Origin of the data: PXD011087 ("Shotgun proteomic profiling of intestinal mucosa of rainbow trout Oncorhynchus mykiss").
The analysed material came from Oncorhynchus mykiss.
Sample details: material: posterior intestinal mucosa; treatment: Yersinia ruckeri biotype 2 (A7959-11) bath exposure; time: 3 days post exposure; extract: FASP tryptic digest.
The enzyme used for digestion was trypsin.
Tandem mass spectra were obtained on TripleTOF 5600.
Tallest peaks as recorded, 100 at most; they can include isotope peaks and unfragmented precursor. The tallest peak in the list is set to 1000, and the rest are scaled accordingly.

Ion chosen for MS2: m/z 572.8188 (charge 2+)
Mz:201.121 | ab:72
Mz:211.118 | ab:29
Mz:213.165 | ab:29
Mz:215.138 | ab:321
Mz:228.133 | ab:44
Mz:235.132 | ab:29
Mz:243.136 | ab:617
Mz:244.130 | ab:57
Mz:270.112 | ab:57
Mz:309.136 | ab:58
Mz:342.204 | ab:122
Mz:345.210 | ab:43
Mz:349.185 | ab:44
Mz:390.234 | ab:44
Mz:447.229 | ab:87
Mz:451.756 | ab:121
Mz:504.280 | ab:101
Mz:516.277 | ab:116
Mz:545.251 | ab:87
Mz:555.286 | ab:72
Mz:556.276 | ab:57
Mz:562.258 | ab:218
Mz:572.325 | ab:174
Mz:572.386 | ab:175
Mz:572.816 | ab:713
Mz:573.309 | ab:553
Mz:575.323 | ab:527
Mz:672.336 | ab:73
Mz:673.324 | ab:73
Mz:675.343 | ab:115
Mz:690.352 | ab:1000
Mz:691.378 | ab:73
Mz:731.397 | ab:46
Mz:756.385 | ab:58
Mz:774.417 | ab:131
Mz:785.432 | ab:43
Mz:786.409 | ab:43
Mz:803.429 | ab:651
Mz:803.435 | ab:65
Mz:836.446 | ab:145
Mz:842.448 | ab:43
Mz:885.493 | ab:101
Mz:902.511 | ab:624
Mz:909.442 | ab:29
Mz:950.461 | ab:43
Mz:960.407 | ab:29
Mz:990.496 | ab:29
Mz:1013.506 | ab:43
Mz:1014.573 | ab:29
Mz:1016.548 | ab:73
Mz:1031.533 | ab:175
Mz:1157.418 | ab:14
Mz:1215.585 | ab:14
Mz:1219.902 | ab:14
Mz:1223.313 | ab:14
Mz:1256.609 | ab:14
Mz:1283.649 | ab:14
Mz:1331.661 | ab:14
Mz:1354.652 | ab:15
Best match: LEVLDANSRK
How sure: 99%
Mods: none | Elemental formula: C48H85N15O17 | Error: -1.5 ppm | Bonds covered: 6 of 9 | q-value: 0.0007 | Order taken from the database: N7-K10
Ion assignments: 215.138 a2; 243.136 b2; 342.204 b3; 451.756 y8++; 504.280 y4; 516.277 y9++; 572.816 prec++; 575.323 y5; 672.336 y6-H2O; 673.324 y6-NH3; 690.352 y6; 785.432 y7-H2O; 786.409 y7-NH3; 803.435 y7; 885.493 y8-NH3; 902.511 y8; 1031.533 y9